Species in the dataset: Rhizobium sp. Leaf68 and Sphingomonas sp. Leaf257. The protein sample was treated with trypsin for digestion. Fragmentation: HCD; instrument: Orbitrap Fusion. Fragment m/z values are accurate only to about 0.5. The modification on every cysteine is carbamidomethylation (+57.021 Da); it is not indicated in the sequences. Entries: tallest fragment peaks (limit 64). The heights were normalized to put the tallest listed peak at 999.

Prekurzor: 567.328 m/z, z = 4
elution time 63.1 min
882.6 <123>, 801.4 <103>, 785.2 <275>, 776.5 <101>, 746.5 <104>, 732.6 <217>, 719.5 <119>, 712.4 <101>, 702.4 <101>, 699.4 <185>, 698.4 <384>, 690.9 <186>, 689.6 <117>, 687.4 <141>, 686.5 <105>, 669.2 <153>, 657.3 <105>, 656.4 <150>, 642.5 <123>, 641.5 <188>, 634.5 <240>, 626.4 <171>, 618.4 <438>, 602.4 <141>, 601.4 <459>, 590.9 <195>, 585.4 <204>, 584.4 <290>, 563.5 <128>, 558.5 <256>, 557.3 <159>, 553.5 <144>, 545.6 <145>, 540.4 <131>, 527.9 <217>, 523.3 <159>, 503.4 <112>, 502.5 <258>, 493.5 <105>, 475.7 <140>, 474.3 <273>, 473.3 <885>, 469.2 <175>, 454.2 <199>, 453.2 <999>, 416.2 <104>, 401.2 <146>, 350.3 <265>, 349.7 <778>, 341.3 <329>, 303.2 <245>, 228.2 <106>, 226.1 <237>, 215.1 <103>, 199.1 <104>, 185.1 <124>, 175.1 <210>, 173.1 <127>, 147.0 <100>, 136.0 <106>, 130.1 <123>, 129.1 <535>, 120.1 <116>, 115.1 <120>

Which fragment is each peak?
175.1 is y1, 303.2 is y3, 416.2 is y4, 473.3 is y5, 601.4 is y6, 698.4 is y7, 349.7 is y7(2+), 228.2 is b2, 641.5 is b6, 712.4 is b7, 882.6 is b9, 634.5 is b12(2+), 690.9 is b13(2+), 215.1 is y2-17, 732.6 is b14-18(2+), 474.3 is y5 M+1, 602.4 is y6 M+1, 699.4 is y7 M+1

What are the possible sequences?
- VKAQTLAGIKQELTSPQGLAGR - 0.99

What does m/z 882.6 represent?
At m/z 882.6 the ion is b9, which denotes the first 9 residues (VKAQTLAGI), charge 1+.

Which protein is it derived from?
Insulinase family protein (HKX05_12700, A0A7Y7QYA1, Sphingomonas sanguinis), residues 625 to 646; it is shared, with other genes numbering 3.

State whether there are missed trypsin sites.
2, on the C-terminal side of K2 and K10.

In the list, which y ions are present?
y1, y3, y4, y5, y6 and y7.